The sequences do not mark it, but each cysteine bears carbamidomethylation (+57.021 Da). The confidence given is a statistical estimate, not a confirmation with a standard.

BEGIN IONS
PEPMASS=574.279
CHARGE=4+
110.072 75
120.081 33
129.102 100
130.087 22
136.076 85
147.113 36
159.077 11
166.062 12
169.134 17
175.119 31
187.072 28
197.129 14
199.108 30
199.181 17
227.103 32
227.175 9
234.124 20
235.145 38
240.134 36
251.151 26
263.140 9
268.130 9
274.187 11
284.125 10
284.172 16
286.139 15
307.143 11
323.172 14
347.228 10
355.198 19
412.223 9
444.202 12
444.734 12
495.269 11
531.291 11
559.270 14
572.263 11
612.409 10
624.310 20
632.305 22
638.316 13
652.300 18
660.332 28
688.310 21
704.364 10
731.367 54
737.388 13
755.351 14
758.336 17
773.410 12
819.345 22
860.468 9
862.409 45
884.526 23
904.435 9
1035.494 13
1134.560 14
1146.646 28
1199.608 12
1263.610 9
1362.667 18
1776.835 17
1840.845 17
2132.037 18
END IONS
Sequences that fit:
#1 VPEKPADLHM[Oxidation]VEIMEM[Oxidation]QHK (fairly confident, 95%)
Calculated monoisotopic mass: 2293.0905 Da
Bond coverage: 10 of 18
Measured neutral mass: 2293.087 Da
Peaks accounted for:
Imm-H 110.072
y1-18 129.102
y1-17 130.087
y1 147.113
a2 169.134
b2 197.129
int. PAD 284.125
y2 284.172
int. PEK 355.198
y4-64 495.269
y4 559.270
y9-17(2+) 572.263
y5-64 624.310
int. PEKPAD 638.316
y5 688.310
b7 737.388
y6-64 755.351
y6 819.345
b10 1134.560
b12 1362.667
y15-64 1776.835
y15 1840.845

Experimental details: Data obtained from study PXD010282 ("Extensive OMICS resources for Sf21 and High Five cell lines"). Species listed for the study: Spodoptera frugiperda and Trichoplusia ni. Protease used: trypsin. Fragment m/z values are singly charged equivalents where a charge could be assigned, and as recorded otherwise.